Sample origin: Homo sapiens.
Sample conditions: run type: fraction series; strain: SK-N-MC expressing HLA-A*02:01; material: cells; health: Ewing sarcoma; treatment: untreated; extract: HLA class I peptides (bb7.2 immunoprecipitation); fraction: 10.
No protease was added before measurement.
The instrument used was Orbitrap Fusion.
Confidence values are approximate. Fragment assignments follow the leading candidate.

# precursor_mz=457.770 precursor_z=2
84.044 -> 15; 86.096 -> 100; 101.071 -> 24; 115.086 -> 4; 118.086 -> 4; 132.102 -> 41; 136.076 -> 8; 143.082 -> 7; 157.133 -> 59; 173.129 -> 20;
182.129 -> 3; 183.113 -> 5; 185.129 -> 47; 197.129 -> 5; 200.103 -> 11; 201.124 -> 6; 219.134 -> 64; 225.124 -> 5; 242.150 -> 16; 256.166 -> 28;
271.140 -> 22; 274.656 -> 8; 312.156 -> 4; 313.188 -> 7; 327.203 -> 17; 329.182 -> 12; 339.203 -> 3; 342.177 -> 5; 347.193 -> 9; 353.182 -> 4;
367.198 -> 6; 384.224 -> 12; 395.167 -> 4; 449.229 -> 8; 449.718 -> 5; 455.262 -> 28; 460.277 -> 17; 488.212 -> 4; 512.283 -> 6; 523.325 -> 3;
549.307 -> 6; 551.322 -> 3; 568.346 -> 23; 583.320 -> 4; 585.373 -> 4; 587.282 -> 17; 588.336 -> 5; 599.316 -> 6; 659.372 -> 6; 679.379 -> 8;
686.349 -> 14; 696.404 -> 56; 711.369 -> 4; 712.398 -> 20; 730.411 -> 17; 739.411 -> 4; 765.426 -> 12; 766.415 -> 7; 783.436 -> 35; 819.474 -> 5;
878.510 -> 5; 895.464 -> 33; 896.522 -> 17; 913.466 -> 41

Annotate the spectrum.
84.044,Q-NH3 immonium
86.096,L/I immonium
101.071,Q immonium
115.086,AA-CO internal
132.102,y_1
143.082,AA internal
157.133,a_2
185.129,b_2
200.103,AQ internal
201.124,y_2-H2O
219.134,y_2
242.150,QL internal
256.166,b_3
271.140,AAQ internal
313.188,AQL internal
327.203,b_4
329.182,y_3-H2O
347.193,y_3
384.224,LAAQ internal
455.262,b_5
460.277,y_4
551.322,b_6-NH3
568.346,b_6
588.336,y_5
659.372,y_6
679.379,b_7-NH3
696.404,b_7
712.398,y_7-H2O
730.411,y_7
765.426,b_8-H2O
766.415,b_8-NH3
783.436,b_8

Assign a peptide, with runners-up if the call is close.
ALAAQLQSI - 0.99

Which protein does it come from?
Nucleoporin p58/p45 (NUP58, Q9BVL2), residues 398 to 406.

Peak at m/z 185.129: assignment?
Peak m/z 185.129 -> b_2: the first 2 residues (AL), charge 1+.

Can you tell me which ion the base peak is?
At m/z 86.096: L/I immonium, corresponding to the immonium ion of leucine or isoleucine.

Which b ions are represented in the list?
b2, b3, b4, b5, b6, b7 and b8.